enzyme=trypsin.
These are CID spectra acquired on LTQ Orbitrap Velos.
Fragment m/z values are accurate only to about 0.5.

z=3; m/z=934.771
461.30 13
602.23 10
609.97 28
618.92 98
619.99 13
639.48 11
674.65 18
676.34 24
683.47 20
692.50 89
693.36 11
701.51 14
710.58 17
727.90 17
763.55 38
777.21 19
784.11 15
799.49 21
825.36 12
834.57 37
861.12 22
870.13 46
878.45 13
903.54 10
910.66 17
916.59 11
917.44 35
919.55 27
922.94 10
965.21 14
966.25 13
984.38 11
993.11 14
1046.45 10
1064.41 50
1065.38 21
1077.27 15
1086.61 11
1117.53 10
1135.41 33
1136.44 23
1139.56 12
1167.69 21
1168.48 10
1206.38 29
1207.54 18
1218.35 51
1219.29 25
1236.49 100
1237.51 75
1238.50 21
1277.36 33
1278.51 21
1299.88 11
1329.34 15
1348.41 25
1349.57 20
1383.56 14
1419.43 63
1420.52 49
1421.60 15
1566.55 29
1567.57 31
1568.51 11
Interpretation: GFYTYDAFVAAAAAFPGFGTTGSADAQK
Probability: 0.99
Bond coverage: 17 of 27; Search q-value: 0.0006; Precursor neutral mass: 2801.291 Da
Assignments: 461.30 = y4; 676.34 = y7; 777.21 = y8; 878.45 = y9; 1139.56 = y12; 1236.49 = y13; 1383.56 = y14; 692.50 = y14^2; 727.90 = y15^2; 763.55 = y16^2; 834.57 = y18^2; 870.13 = y19^2; 919.55 = y20^2; 993.11 = y21^2; 1167.69 = y24^2; 1218.35 = y25^2; 1299.88 = y26^2; 965.21 = b8; 1135.41 = b10; 1206.38 = b11; 1277.36 = b12; 1348.41 = b13; 1419.43 = b14; 710.58 = b14^2; 1566.55 = b15; 784.11 = b15^2; 618.92 = y6 or y13^2; 1064.41 = b9 or b21^2; 1136.44 = b10 13C; 1207.54 = b11 13C; 1237.51 = y13 13C; 1278.51 = b12 13C; 1349.57 = b13 13C; 1420.52 = b14 13C; 1567.57 = b15 13C